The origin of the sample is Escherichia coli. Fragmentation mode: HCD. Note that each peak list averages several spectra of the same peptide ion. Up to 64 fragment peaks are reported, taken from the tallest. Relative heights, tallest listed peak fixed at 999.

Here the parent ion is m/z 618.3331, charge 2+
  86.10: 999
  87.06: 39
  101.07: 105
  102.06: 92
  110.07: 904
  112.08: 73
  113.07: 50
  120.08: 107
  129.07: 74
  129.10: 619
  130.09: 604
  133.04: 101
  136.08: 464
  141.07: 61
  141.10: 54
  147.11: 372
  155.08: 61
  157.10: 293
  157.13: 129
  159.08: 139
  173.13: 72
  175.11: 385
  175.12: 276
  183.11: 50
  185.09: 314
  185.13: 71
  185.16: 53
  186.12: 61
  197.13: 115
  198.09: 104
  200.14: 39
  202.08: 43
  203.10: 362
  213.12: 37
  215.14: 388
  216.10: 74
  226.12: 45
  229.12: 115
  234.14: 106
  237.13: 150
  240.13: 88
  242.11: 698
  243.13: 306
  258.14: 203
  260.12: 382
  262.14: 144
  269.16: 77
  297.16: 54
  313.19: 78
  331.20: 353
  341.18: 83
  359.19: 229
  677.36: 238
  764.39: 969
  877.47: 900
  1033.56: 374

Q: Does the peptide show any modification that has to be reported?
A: No modification to report.

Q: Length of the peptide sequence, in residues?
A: It contains 12 residues.

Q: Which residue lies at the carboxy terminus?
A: Arginine, written R.

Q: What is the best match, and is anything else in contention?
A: TTGVISSNTVTR, 99%

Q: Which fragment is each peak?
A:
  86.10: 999 immonium L/I
  87.06: 39 immonium N
  101.07: 105 unassigned
  102.06: 92 unassigned
  110.07: 904 unassigned
  112.08: 73 unassigned
  113.07: 50 unassigned
  120.08: 107 unassigned
  129.07: 74 unassigned
  129.10: 619 int GV-CO
  130.09: 604 unassigned
  133.04: 101 unassigned
  136.08: 464 unassigned
  141.07: 61 int TG-H2O
  141.10: 54 unassigned
  147.11: 372 unassigned
  155.08: 61 unassigned
  157.10: 293 int GV
  157.13: 129 unassigned
  159.08: 139 int TG
  173.13: 72 unassigned
  175.11: 385 a2
  175.12: 276 y1
  183.11: 50 unassigned
  185.09: 314 b2-H2O
  185.13: 71 unassigned
  185.16: 53 unassigned
  186.12: 61 unassigned
  197.13: 115 unassigned
  198.09: 104 int NT-H2O
  200.14: 39 unassigned
  202.08: 43 int SN
  203.10: 362 b2
  213.12: 37 unassigned
  215.14: 388 unassigned
  216.10: 74 int NT
  226.12: 45 unassigned
  229.12: 115 unassigned
  234.14: 106 unassigned
  237.13: 150 unassigned
  240.13: 88 int TGV-H2O
  242.11: 698 b3-H2O
  243.13: 306 unassigned
  258.14: 203 int TGV
  260.12: 382 b3
  262.14: 144 unassigned
  269.16: 77 unassigned
  297.16: 54 unassigned
  313.19: 78 unassigned
  331.20: 353 a4
  341.18: 83 b4-H2O
  359.19: 229 b4
  677.36: 238 y6
  764.39: 969 y7
  877.47: 900 y8
  1033.56: 374 y10

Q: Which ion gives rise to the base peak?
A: The peak at m/z 86.10 belongs to immonium L/I, i.e. the immonium ion of leucine or isoleucine.

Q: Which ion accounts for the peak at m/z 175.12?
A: Peak m/z 175.12 -> y1: the last residue (R), charge 1+.